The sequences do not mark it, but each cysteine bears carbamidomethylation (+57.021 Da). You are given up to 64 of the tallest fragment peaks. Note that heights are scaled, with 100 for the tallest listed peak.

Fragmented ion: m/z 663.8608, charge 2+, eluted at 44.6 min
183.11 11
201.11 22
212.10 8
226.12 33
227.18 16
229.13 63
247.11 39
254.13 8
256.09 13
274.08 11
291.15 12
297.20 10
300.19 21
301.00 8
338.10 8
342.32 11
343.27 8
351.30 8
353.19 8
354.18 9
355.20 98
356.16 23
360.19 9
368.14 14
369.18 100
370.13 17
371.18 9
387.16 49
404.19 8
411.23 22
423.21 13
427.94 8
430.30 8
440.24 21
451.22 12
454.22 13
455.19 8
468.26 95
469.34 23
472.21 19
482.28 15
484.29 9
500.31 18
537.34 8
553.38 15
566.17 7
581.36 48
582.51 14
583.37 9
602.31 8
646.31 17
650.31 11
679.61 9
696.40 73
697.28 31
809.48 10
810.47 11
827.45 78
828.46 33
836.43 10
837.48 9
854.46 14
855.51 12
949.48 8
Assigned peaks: [(247.11, "y2 +DL"), (360.19, "y3 +L"), (602.31, "y5 +EI"), (827.45, "y7 +PQ"), (229.13, "b2 +ID"), (300.19, "b3 +A"), (387.16, "b4 +S"), (500.31, "b5 +I"), (854.46, "b8 +PQE"), (809.48, "y7-H2O"), (810.47, "y7-NH3"), (212.10, "b2-NH3"), (369.18, "b4-H2O"), (482.28, "b5-H2O"), (836.43, "b8-H2O"), (949.48, "b9-H2O"), (201.11, "a2"), (472.21, "a5"), (370.13, "b4-H2O isotope"), (828.46, "y7 isotope")]
Best match: IDASIPQEILDL [0.99]
Elemental formula: C59H99N13O21 | Calculated monoisotopic mass: 1325.7078 Da | Explained intensity: 40% | Cleavages seen: 8 of 11 | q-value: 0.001 | Order not shown by the fragments: I1-D2, P6-Q7, D11-L12

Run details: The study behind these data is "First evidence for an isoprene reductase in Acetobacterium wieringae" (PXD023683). Experimental condition: organism: enrichment culture (Acetobacterium wieringae and Comamonas sp.); material: cells; medium: H2/bicarbonate minimal medium; treatment: isoprene; time: 10 days. The peptides result from digestion with trypsin. MS instrument: Orbitrap Fusion Lumos | fragmentation: HCD. The fragment scans are low resolution (about ±0.5 m/z).